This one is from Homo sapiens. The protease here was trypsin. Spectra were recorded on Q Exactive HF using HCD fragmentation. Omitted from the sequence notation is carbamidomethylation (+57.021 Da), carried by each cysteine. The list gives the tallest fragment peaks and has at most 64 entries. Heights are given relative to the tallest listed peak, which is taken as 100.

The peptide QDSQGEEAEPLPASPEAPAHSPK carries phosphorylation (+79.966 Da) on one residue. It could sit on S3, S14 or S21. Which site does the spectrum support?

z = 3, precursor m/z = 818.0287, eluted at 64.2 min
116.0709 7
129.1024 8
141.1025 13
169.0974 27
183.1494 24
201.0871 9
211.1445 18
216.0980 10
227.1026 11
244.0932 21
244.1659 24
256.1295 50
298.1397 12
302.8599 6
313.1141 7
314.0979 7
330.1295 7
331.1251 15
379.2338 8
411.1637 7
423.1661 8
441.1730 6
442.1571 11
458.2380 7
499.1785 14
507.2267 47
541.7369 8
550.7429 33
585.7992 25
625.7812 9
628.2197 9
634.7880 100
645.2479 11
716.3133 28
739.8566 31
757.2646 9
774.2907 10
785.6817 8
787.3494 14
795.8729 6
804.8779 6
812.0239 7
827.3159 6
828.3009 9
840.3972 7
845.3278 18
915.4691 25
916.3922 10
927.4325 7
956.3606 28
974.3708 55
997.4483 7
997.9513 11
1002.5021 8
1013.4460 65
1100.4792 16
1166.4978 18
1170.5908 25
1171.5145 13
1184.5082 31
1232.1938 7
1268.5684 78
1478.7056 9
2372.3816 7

QDSQGEEAEPLPASPEAPAHS(ph)PK, modified at S21. ion(s): y9 2+ at 507.2267, y6 at 716.3133 and y9 at 1013.4460 | fits: S21 | does not fit: S14. The site that agrees with y12 2+ at 634.7880, y9 at 1013.4460 and y12 at 1268.5684 is S21 and not S3.

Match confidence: near certain, 99%
Annotated peaks:
- 129.1024: y1-H2O
- 141.1025: internal PA-CO
- 169.0974: internal PA
- 183.1494: internal PL-CO
- 201.0871: internal EA
- 211.1445: internal PL
- 216.0980: a2
- 227.1026: internal EP
- 244.0932: b2
- 244.1659: y2
- 256.1295: internal PAS
- 298.1397: internal AEP
- 313.1141: b3-H2O
- 314.0979: b3-NH3
- 330.1295: internal EEA
- 331.1251: b3
- 379.2338: internal PLPA
- 411.1637: y3
- 441.1730: b4-H2O
- 442.1571: b4-NH3
- 458.2380: y9-H3PO4 2+
- 499.1785: b5-NH3
- 507.2267: y9 2+
- 541.7369: y10-H2O 2+
- 550.7429: y10 2+
- 585.7992: y12-H3PO4 2+
- 625.7812: y12-H2O 2+
- 628.2197: b6-NH3
- 634.7880: y12 2+
- 645.2479: b6
- 716.3133: y6
- 739.8566: y14 2+
- 757.2646: b7-NH3
- 774.2907: b7
- 787.3494: y7
- 812.0239: prec-H2O 3+
- 827.3159: b8-H2O
- 828.3009: b8-NH3
- 845.3278: b8
- 915.4691: y9-H3PO4
- 916.3922: y8
- 956.3606: b9-H2O
- 974.3708: b9
- 997.4483: y19 2+
- 997.9513: y19 2+ iso1
- 1002.5021: y10-H3PO4
- 1013.4460: y9
- 1100.4792: y10
- 1166.4978: b11-H2O
- 1170.5908: y12-H3PO4
- 1171.5145: y11
- 1184.5082: b11
- 1268.5684: y12
- 1478.7056: y14